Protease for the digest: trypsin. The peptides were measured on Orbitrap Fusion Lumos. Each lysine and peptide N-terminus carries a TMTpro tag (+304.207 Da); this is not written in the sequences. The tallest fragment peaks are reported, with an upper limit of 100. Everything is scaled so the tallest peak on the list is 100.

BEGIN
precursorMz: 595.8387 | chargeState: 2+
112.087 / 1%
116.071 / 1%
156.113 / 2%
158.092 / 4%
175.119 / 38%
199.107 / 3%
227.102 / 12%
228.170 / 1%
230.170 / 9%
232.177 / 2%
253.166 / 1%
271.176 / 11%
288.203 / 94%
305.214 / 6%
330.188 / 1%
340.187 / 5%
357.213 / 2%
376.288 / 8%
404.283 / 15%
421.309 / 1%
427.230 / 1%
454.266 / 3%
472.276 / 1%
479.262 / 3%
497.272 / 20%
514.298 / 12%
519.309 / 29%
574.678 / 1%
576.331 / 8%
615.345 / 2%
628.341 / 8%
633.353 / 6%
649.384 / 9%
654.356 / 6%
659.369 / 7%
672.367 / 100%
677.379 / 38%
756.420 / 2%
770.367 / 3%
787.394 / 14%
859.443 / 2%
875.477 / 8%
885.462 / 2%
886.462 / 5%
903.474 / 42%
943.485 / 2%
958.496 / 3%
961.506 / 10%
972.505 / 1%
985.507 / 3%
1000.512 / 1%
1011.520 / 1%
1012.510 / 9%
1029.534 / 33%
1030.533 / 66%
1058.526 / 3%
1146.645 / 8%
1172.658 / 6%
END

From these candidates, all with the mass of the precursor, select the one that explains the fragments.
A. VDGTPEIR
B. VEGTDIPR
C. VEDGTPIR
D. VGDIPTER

Candidate A. Match counts for b and y ions: 11 for A, 3 for B, 5 for C and 5 for D.

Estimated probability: 99%
Peak labels: 672.37 (y6); 288.20 (y2); 903.47 (b6); 677.38 (b4); 175.12 (y1); 519.31 (b2); 497.27 (y4-NH3); 404.28 (b1); 787.39 (y7); 227.10 (int. PE); 514.30 (y4); 271.18 (y2-NH3); 649.38 (a4); 875.48 (a6); 576.33 (b3); 376.29 (a1); 659.37 (b4-H2O); 305.21 (whole tag); 654.36 (y6-H2O); 340.19 (int. PEI); 158.09 (y1-NH3); 199.11 (int. TP); 770.37 (y7-NH3); 885.46 (b6-H2O); 615.35 (y5); 756.42 (b5-H2O); 112.09 (immonium R-NH3)